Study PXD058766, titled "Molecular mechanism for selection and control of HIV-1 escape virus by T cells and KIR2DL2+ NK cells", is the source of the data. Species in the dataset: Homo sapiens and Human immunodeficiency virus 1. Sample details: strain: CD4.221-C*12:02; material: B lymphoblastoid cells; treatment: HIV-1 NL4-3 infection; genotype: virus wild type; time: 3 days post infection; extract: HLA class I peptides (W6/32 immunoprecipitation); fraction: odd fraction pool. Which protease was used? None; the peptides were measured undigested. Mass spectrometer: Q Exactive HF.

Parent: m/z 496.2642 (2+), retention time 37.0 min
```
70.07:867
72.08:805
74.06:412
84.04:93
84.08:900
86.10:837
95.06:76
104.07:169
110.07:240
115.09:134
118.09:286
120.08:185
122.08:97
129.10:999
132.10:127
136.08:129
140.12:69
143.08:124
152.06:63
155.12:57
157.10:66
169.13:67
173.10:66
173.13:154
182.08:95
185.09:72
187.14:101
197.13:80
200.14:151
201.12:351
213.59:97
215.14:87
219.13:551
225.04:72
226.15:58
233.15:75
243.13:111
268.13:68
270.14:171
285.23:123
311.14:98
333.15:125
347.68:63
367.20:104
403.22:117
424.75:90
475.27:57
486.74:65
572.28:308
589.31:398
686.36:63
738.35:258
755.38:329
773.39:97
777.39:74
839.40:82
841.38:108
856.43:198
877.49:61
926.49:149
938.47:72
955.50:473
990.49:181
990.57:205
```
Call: KAFQNPSTV [99%]
Mods: none; Calculated monoisotopic mass: 990.5134 Da; Bonds covered: 6 of 8; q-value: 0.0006; Taxon: Homo sapiens; Order taken from the database: K1-A2, F3-Q4
Assignments: [(70.07, "immonium P"), (72.08, "immonium V"), (74.06, "immonium T"), (84.04, "immonium Q-NH3"), (84.08, "immonium K-NH3"), (118.09, "y1"), (120.08, "immonium F"), (200.14, "b2"), (201.12, "y2-H2O"), (219.13, "y2"), (403.22, "y4"), (475.27, "b4"), (572.28, "b5-NH3"), (589.31, "b5"), (686.36, "b6"), (755.38, "b7-H2O"), (773.39, "b7"), (856.43, "b8-H2O")]